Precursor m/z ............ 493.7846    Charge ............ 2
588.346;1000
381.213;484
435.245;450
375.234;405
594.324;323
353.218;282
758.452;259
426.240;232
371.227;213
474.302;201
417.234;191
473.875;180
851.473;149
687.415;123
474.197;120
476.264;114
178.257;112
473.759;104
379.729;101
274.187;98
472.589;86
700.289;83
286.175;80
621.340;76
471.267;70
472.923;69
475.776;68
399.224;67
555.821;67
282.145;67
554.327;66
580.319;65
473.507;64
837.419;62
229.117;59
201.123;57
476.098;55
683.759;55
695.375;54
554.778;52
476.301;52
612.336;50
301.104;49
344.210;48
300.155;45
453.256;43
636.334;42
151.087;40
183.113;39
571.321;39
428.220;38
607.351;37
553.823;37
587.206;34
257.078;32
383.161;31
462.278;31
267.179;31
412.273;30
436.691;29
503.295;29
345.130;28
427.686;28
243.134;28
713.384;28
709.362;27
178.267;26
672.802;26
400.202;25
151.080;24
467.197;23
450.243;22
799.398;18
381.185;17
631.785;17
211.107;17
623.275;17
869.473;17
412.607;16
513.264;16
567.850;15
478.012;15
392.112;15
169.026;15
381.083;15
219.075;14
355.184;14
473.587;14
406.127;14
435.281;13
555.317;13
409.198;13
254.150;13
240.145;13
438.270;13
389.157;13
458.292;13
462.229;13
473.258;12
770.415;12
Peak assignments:
mz,ion
201.123,a2
211.107,b2-H2O
229.117,b2
274.187,y2
282.145,b3-H2O
300.155,b3
344.210,y6^2
371.227,a4
375.234,y3
379.729,y7^2
381.213,b4-H2O
399.224,b4
426.240,b8-H2O^2
435.245,b8^2
471.267,int NVTR
474.302,y4
513.264,b5
571.321,y5-NH3
588.346,y5
594.324,b6-H2O
612.336,b6
687.415,y6
695.375,b7-H2O
713.384,b7
758.452,y7
851.473,b8-H2O
869.473,b8
Top hit: EVAVNVTRV
Estimated probability: 0.99
Modified residues: none
Calculated monoisotopic mass: 985.5556 Da
Error: -1.0 ppm
Share of listed intensity explained: 59%
Protein: Dedicator of cytokinesis protein 9 (DOCK9, Q9BZ29)
Position in protein: 886-894
Residues whose order the peaks leave open: E1-V2

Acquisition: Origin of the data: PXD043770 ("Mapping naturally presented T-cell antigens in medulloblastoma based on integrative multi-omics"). Sample species: Homo sapiens. Recorded for this sample: material: brain tumor tissue; clinical group: medulloblastoma; extract: HLA class I immunoprecipitation (W6/32). The samples were not digested with a protease. The peptide ions were fragmented by CID; the mass spectrometer was Orbitrap Fusion Lumos.